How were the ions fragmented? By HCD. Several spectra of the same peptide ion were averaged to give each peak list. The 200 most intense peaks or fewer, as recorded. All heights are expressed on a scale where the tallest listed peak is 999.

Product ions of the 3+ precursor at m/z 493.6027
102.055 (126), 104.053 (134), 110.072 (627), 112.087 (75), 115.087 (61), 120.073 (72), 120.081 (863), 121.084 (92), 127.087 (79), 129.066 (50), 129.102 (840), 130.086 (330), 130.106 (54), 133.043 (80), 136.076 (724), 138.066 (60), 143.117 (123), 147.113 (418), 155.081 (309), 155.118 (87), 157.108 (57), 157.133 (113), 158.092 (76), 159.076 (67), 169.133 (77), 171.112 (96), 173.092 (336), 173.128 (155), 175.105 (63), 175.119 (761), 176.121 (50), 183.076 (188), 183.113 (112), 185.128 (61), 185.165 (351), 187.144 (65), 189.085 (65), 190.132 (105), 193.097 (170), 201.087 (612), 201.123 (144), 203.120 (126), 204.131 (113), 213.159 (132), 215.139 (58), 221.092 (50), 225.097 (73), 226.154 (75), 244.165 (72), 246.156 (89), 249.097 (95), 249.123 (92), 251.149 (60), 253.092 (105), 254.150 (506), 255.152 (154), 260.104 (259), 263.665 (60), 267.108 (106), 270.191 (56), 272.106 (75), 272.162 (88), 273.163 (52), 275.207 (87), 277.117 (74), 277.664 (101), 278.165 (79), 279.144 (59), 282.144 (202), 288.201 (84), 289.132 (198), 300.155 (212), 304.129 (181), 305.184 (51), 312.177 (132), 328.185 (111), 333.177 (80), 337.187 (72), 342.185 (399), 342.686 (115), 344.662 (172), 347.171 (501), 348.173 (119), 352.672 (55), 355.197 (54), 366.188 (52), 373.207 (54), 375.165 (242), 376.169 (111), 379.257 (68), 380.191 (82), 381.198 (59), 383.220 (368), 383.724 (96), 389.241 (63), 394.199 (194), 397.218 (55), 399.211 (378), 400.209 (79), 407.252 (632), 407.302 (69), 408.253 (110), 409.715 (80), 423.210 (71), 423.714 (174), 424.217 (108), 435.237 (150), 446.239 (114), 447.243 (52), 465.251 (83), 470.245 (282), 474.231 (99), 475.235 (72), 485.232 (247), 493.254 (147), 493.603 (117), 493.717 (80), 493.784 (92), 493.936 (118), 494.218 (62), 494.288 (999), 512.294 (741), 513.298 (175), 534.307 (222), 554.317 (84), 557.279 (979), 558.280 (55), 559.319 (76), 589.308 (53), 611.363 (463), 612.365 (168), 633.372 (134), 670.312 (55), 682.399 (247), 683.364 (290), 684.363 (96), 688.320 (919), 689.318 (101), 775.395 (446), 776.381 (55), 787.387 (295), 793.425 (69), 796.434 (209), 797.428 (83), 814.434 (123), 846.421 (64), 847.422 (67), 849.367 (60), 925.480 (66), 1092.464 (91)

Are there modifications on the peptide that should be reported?
Yes. What should be reported: carbamidomethylation on C9.

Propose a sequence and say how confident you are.
1. RLHFEYVVC(+57.02)KK, confident, 99%

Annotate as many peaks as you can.
102.06,immonium E
110.07,immonium H
112.09,immonium R-17
120.08,immonium F
121.08,immonium F iso1
127.09,b2-17^2
129.10,y1-18
130.09,y1-17
130.11,y1-18 iso1
133.04,immonium C(cam)
136.08,immonium Y
147.11,y1
204.13,b3^2
270.19,b2
275.21,y2
277.66,b4^2
333.18,b5-18^2
342.19,b5^2
342.69,b5^2 iso1
379.26,a3
389.24,b3-18
407.25,b3
408.25,b3 iso1
423.71,b6^2
424.22,b6^2 iso1
435.24,y3
493.60,prec^3
493.94,prec^3 iso1
534.31,y4
554.32,b4
633.37,y5
683.36,b5
684.36,b5 iso1
796.43,y6
797.43,y6 iso1
846.42,b6
847.42,b6 iso1
925.48,y7